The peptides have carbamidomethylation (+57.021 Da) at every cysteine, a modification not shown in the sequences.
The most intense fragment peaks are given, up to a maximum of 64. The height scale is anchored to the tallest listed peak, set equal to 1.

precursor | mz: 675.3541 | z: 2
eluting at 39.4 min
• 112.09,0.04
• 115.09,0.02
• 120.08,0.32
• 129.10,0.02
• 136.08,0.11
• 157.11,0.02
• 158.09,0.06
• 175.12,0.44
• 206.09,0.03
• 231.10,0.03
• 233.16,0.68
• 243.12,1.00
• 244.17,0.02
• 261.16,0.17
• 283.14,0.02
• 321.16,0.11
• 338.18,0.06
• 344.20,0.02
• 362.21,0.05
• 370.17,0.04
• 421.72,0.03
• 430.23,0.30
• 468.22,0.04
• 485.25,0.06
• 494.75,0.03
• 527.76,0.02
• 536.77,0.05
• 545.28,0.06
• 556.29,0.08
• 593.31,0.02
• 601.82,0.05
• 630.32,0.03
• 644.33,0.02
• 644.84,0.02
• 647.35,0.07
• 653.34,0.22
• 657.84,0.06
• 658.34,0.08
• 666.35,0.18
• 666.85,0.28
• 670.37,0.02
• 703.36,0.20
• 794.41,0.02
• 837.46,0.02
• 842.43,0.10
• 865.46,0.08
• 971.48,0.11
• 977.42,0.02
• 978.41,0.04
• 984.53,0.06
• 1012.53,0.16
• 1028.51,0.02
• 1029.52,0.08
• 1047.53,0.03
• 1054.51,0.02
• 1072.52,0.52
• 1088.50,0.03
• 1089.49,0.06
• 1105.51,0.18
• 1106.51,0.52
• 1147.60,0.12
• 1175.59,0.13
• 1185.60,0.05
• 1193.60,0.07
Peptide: FITERFAFYR
Confidence: 0.99
Mods: none | Precursor error: +0.6 ppm | Observed mass: 1348.694 Da | Stretches of unproven order: none
Labelled peaks: 175.12 y1; 338.18 y2; 485.25 y3; 556.29 y4; 703.36 y5; 430.23 y6^2+; 494.75 y7^2+; 545.28 y8^2+; 601.82 y9^2+; 261.16 b2; 362.21 b3; 647.35 b5; 794.41 b6; 865.46 b7; 1012.53 b8; 1175.59 b9; 157.11 y1-H2O; 158.09 y1-NH3; 321.16 y2-NH3; 468.22 y3-NH3; 842.43 y6-NH3; 421.72 y6-NH3^2+; 971.48 y7-NH3; 1072.52 y8-NH3; 536.77 y8-NH3^2+; 1185.60 y9-NH3; 593.31 y9-NH3^2+; 344.20 b3-H2O; 630.32 b5-NH3; 233.16 a2; 837.46 a7; 984.53 a8; 1147.60 a9; 666.35 p-H2O^2+; 666.85 p-NH3^2+; 231.10 internal TE; 112.09 R-NH3 immonium; 120.08 F immonium; 136.08 Y immonium

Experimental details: The sample: run type: standard. Fragmentation: HCD. The peptides are synthetic standards.